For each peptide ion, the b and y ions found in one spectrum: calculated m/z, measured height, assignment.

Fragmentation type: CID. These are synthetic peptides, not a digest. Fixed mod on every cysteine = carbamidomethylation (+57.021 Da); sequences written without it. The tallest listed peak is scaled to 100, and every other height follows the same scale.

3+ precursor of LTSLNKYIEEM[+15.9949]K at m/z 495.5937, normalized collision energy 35
147.113 : 2.00 y1
215.139 : 16.00 b2
276.620 : 2.00 y4++
294.148 : 5.00 y2
302.171 : 2.00 b3
329.200 : 4.00 b6++
333.162 : 13.00 y5++
410.732 : 10.00 b7++
415.255 : 20.00 b4
423.191 : 11.00 y3
467.274 : 41.99 b8++
478.742 : 5.00 y7++
529.298 : 2.00 b5
531.795 : 7.00 b9++
535.763 : 14.00 y8++
552.233 : 74.02 y4
592.305 : 7.00 y9++
596.316 : 4.00 b10++
635.821 : 100.00 y10++
657.393 : 9.00 b6
665.317 : 18.01 y5
669.834 : 4.00 b11++
686.345 : 28.00 y11++
820.456 : 13.00 b7
828.381 : 10.00 y6
933.540 : 1.00 b8

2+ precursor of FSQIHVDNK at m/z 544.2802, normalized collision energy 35
235.108 : 4.00 b2
261.156 : 60.01 y2
363.166 : 12.00 b3
376.183 : 16.00 y3
427.230 : 10.00 y7++
470.746 : 20.00 y8++
475.251 : 26.00 y4
476.250 : 16.00 b4
612.310 : 52.00 y5
613.309 : 28.00 b5
712.378 : 22.00 b6
725.394 : 30.00 y6
827.405 : 100.00 b7
853.453 : 10.00 y7
940.485 : 4.00 y8
941.448 : 12.00 b8

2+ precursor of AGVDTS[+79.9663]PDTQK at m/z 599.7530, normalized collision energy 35
228.134 : 17.00 b3
275.171 : 6.00 y2
294.653 : 2.00 y5++
343.161 : 46.00 b4
376.219 : 29.00 y3
378.152 : 1.00 y6++
428.676 : 5.00 y7++
444.209 : 27.00 b5
486.190 : 6.00 y8++
491.246 : 9.00 y4
535.724 : 64.99 y9++
564.234 : 18.01 y10++
588.299 : 100.00 y5
611.207 : 6.00 b6
708.260 : 4.00 b7
755.297 : 52.98 y6
823.287 : 16.00 b8
856.345 : 72.02 y7
924.335 : 8.00 b9
971.372 : 72.02 y8
1052.393 : 15.00 b10
1070.440 : 3.00 y9

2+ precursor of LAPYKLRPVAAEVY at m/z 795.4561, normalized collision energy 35
281.150 : 2.98 y2
573.340 : 1.49 b5
590.864 : 1.49 b11++
655.385 : 28.37 b12++
686.424 : 5.97 b6
703.396 : 100.00 y12++
704.919 : 50.73 b13++
738.914 : 10.45 y13++
748.388 : 10.45 y7
842.525 : 19.40 b7
904.489 : 10.45 y8
1017.573 : 16.42 y9
1038.646 : 7.46 b9
1109.683 : 5.97 b10
1145.668 : 7.46 y10
1180.720 : 4.48 b11
1308.731 : 1.49 y11
1309.763 : 4.48 b12
1405.784 : 4.48 y12

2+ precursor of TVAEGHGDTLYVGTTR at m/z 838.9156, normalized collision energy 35
272.160 : 1.00 b3
377.214 : 3.00 y3
401.203 : 1.00 b4
434.236 : 24.00 y4
533.304 : 21.00 y5
595.283 : 17.00 b6
610.307 : 32.01 y11++
622.301 : 2.00 b12++
638.818 : 23.00 y12++
652.305 : 6.00 b7
696.367 : 30.00 y6
703.339 : 18.99 y13++
738.857 : 66.02 y14++
767.332 : 20.00 b8
788.392 : 6.00 y15++
809.452 : 12.00 y7
868.380 : 4.00 b9
910.499 : 35.01 y8
981.464 : 10.00 b10
1025.526 : 22.00 y9
1082.548 : 100.00 y10
1144.527 : 16.00 b11
1219.607 : 21.00 y11
1243.595 : 22.00 b12
1276.628 : 28.00 y12
1300.617 : 3.00 b13
1401.664 : 2.00 b14
1405.671 : 5.00 y13
1476.708 : 8.00 y14
1502.712 : 1.00 b15

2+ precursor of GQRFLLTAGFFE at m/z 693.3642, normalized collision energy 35
295.129 : 54.98 y2
342.188 : 5.00 b3
442.197 : 7.00 y3
472.769 : 1.00 b9++
489.257 : 9.00 b4
499.219 : 18.99 y4
546.303 : 24.00 b10++
570.256 : 29.00 y5
600.824 : 2.00 y10++
602.341 : 36.01 b5
619.838 : 79.98 b11++
664.854 : 4.00 y11++
671.304 : 62.01 y6
715.425 : 75.98 b6
784.388 : 21.00 y7
816.473 : 48.00 b7
887.510 : 68.02 b8
897.472 : 5.00 y8
944.531 : 21.00 b9
1044.540 : 6.00 y9
1091.600 : 100.00 b10
1200.641 : 3.00 y10
1238.668 : 5.00 b11